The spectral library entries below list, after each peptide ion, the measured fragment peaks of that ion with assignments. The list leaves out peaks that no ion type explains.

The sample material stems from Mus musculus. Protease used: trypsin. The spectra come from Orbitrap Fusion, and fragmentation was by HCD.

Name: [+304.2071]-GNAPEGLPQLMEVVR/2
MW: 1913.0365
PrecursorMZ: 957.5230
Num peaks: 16
158.092 11 y1-17
175.119 49 y1
305.215 41 whole tag
373.255 20 y3
470.243 14 int. PQLM
476.279 48 b2
519.321 37 a3
547.317 56 b3
773.410 15 b5
830.432 33 b6
943.517 73 b7
949.006 28 parent-17^2
971.532 61 y8
1141.634 71 y10
1168.624 20 b9
1367.731 100 y12
Assignment confidence: very high

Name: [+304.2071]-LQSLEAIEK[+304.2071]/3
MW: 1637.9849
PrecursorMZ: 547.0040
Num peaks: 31
102.055 16 imm E
157.134 12 int. AI-28
173.128 8 int. SL-28
185.129 5 int. AI
201.087 6 int. EA
201.124 7 int. SL
215.140 5 int. LE-28
243.134 13 int. LE
281.680 9 y2-18^2
305.215 23 whole tag
330.167 4 int. SLE
373.742 6 y4-18^2
390.305 11 a1
418.300 41 b1
438.262 6 y5-18^2
451.322 89 y1
518.364 3 a2
562.355 14 y2-18
580.364 91 y2
605.398 7 a3
615.380 57 b3-18
633.391 100 b3
693.449 22 y3
718.482 18 a4
728.465 9 b4-18
746.476 38 b4
764.485 10 y4
847.520 4 a5
875.518 48 b5
893.534 4 y5
946.554 35 b6
Assignment confidence: very high